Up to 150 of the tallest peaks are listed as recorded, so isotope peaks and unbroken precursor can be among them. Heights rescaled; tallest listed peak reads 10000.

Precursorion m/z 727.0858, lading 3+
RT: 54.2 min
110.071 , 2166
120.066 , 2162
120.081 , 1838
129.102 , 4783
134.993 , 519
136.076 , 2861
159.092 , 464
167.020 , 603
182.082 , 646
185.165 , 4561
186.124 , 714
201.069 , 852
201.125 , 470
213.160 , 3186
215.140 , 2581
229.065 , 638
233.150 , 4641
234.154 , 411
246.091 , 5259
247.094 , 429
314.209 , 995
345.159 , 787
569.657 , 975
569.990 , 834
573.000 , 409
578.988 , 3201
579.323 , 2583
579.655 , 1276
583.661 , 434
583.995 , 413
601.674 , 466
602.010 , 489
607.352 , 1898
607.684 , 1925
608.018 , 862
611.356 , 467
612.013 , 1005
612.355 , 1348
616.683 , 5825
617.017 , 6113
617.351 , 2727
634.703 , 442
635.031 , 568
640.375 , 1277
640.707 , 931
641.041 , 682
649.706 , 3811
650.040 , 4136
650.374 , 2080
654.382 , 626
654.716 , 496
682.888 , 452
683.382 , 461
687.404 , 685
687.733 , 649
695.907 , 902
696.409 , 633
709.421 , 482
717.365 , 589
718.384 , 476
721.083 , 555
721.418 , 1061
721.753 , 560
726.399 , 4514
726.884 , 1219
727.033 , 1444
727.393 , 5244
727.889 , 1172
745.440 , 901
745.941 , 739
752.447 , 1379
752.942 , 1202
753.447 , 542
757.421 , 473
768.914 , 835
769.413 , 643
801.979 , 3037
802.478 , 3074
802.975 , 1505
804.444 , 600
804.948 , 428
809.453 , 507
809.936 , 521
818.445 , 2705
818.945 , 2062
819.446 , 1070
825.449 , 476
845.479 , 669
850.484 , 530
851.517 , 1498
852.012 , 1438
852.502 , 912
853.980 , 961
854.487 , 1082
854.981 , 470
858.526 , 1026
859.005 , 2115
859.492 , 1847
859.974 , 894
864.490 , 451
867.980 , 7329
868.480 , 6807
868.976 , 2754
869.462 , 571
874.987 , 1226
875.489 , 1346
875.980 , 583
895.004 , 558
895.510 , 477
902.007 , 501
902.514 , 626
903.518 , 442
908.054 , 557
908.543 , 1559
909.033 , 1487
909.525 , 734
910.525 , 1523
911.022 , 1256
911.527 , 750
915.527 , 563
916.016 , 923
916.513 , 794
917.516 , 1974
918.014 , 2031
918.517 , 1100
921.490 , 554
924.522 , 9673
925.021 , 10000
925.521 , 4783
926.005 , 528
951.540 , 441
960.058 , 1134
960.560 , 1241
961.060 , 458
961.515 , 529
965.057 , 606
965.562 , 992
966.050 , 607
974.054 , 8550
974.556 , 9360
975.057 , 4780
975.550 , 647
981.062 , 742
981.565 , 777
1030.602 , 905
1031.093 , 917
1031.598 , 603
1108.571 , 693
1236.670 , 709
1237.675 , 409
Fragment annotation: 120.066: y1 +T | 233.150: y2 +L | 246.091: b2 +MN | 345.159: b3 +V | 757.421: b7 | 961.515: b9 +GF | 1108.571: b10 +F | 1236.670: b11 +K | 682.888: b12++ +K | 768.914: b14++ +GD | 818.445: b15++ +V | 867.980: b16++ +V | 924.522: b17++ +I | 974.054: b18++ +V | 1030.602: b19++ +L | 215.140: y2-H2O | 314.209: y3-H2O | 909.033: y17-H2O++ | 229.065: b2-NH3 | 809.936: b15-NH3++ | 915.527: b17-H2O++ | 916.016: b17-NH3++ | 965.057: b18-H2O++ | 721.083: prec-H2O+++ | 721.418: prec-NH3+++ | 185.165: internal VI-CO | 186.124: internal GK | 213.160: internal VI | 120.081: Imm-F | 234.154: y2 isotope | 247.094: b2 isotope | 721.753: prec-NH3+++ isotope | 769.413: b14++ isotope | 818.945: b15++ isotope | 819.446: b15++ 2nd isotope | 868.480: b16++ isotope | 868.976: b16++ 2nd isotope | 916.513: b17-NH3++ isotope | 925.021: b17++ isotope | 925.521: b17++ 2nd isotope | 965.562: b18-H2O++ isotope | 974.556: b18++ isotope | 975.057: b18++ 2nd isotope | 1237.675: b11 isotope
Top hit: MNVGKARGFFKKGDVVIVLT
Confidence: 0.99
Could also be: none in contention
Precursor error: +0.4 ppm
Intensity explained: 45%
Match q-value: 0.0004
Species: Homo sapiens
Observed mass: 2178.236 Da
Residues whose order the peaks leave open: M1-N2, G4-R7, G8-F9, G13-D14

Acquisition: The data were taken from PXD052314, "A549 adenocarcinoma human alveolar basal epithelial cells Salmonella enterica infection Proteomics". Species listed for the study: Escherichia coli and Homo sapiens. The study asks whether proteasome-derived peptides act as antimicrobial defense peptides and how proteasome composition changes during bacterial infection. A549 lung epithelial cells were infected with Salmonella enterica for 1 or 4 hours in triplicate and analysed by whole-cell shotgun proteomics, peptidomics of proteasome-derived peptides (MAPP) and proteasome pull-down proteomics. Conditions of this sample: strain: A549; material: cells. The workflow contained no protease digestion step. Run on Orbitrap Exploris 480, fragmented with HCD.